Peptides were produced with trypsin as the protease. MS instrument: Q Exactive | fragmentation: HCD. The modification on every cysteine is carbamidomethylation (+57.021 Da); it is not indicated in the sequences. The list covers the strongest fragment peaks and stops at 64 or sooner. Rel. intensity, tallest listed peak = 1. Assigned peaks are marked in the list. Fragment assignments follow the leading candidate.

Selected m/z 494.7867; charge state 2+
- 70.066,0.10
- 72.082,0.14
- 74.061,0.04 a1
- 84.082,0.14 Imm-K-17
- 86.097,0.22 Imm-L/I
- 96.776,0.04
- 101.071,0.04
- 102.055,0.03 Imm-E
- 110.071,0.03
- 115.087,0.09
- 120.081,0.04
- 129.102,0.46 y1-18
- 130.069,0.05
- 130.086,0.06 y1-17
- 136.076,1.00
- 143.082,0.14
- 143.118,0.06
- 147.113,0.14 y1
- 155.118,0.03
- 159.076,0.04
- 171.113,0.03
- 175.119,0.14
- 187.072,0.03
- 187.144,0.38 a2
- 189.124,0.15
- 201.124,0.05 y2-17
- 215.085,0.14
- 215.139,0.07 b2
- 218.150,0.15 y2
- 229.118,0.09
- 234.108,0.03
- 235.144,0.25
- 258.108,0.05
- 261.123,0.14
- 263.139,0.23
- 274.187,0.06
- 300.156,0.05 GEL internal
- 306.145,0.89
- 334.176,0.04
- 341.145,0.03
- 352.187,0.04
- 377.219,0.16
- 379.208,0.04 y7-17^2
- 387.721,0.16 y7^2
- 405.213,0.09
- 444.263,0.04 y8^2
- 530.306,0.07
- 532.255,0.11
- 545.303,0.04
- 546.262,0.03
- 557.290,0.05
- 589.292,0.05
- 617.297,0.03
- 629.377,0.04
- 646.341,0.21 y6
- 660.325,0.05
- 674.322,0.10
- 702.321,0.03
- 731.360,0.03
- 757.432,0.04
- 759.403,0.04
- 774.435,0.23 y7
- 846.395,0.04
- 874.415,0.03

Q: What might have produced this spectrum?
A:
* TLKGELEAK | 0.99

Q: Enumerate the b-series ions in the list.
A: b2.

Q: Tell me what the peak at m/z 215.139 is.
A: At m/z 215.139: b2, corresponding to the first 2 residues (TL), charge 1+.

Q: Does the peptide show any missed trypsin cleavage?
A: missed=1; after K3.